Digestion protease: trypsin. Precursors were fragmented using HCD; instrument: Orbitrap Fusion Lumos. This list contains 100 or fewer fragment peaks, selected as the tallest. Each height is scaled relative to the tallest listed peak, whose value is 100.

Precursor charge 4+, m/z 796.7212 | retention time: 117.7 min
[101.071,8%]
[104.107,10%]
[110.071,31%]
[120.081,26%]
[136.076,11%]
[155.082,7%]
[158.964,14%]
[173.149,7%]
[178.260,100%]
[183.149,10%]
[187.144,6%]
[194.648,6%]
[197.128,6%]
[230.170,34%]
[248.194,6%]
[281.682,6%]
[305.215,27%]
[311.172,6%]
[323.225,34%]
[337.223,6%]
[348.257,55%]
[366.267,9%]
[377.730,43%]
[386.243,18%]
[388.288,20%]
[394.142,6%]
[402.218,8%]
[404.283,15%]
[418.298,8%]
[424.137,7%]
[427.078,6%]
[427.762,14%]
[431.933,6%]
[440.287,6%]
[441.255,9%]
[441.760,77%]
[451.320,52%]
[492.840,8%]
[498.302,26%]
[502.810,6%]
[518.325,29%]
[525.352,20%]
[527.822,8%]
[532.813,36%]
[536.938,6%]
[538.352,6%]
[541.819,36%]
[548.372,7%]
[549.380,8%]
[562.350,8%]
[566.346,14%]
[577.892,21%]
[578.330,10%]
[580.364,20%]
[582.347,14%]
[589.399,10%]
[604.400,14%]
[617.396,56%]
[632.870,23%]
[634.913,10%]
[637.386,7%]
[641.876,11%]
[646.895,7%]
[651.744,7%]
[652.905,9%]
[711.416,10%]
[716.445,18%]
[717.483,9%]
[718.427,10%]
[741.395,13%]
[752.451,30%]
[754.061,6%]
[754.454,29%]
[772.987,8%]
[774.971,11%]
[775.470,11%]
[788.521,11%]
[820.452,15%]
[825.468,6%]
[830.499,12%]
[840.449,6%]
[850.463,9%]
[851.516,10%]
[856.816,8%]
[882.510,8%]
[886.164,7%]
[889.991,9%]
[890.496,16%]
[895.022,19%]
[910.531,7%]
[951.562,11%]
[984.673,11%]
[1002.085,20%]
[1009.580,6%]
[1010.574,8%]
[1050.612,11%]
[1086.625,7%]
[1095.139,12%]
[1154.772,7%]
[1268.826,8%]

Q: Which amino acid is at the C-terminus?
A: K, lysine.

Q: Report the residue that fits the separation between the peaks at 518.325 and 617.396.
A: The gap amounts to 99.071; the matching residue is valine (V) at residue mass 99.068.

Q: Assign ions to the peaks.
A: 451.320 -> y1, 984.673 -> y3, 492.840 -> y3(2+), 549.380 -> y4(2+), 1154.772 -> y5, 577.892 -> y5(2+), 1268.826 -> y6, 634.913 -> y6(2+), 716.445 -> y7(2+), 772.987 -> y8(2+), 830.499 -> y9(2+), 895.022 -> y10(2+), 951.562 -> y11(2+), 1002.085 -> y12(2+), 1095.139 -> y14(2+), 518.325 -> b2, 617.396 -> b3, 754.454 -> b4, 377.730 -> b4(2+), 882.510 -> b5, 441.760 -> b5(2+), 498.302 -> b6(2+), 541.819 -> b7(2+), 641.876 -> b9(2+), 820.452 -> b12(2+), 1086.625 -> y14-17(2+), 532.813 -> b7-18(2+), 582.347 -> b8-18(2+), 632.870 -> b9-18(2+), 589.399 -> a3, 101.071 -> Imm-Q, 110.071 -> Imm-H, 136.076 -> Imm-Y, 305.215 -> tag ion

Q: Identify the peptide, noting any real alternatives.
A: [+304.2071]-NVVHQLSVTLEDLYNGITK[+304.2071]K[+304.2071]
ID confidence: 0.98

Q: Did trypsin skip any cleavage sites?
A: 1 found, after K19.

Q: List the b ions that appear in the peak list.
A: b2, b3, b4, b5, b6, b7, b9 and b12.

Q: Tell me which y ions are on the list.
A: y1, y3, y4, y5, y6, y7, y8, y9, y10, y11, y12 and y14.

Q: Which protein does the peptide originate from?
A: DnaJ homolog subfamily A member 4 (Dnaja4, Q9JMC3), residues 107 to 126.